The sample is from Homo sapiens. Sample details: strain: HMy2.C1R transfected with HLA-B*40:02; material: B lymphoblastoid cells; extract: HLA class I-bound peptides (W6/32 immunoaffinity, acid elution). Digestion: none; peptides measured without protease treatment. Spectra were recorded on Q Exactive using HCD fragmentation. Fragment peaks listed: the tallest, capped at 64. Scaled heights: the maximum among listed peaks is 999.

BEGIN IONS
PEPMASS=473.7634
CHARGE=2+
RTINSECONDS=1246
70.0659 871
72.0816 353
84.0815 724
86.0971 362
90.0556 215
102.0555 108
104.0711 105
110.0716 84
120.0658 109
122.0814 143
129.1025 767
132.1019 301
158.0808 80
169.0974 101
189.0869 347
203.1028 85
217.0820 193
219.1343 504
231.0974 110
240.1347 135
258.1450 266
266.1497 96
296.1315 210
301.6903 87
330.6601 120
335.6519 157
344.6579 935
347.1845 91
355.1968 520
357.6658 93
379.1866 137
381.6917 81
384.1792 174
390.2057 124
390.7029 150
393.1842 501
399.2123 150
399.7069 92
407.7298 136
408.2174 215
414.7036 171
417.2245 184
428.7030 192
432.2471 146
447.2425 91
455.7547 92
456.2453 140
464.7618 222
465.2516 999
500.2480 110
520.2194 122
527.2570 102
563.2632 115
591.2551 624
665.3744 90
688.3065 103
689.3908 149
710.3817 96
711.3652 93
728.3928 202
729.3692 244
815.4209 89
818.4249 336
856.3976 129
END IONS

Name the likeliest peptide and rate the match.
KEKSGPTSL
Probability correct: 99%

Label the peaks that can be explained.
| m/z | ion |
|---|---|
| 465.2516 | parent-NH3++ |
| 70.0659 | imm. P |
| 84.0815 | imm. K-NH3 |
| 219.1343 | y2 |
| 86.0971 | imm. L/I |
| 818.4249 | y8 |
| 132.1019 | y1 |
| 258.1450 | b2 |
| 464.7618 | parent-H2O++ |
| 408.2174 | b8++ |
| 728.3928 | b7 |
| 399.2123 | b8-H2O++ |
| 456.2453 | b4-NH3 |
| 240.1347 | b2-H2O |
| 102.0555 | imm. E |
| 710.3817 | b7-H2O |
| 711.3652 | b7-NH3 |
| 399.7069 | b8-NH3++ |
| 815.4209 | b8 |
Further peaks fit a co-eluting peptide: SEM(ox)RAPPAA, 2+, precursor 473.23. Ions: y1 90.0556, b2 217.0820, y4 355.1968, b4 520.2194, b5 591.2551, b6 688.3065, y7 729.3692, b8 856.3976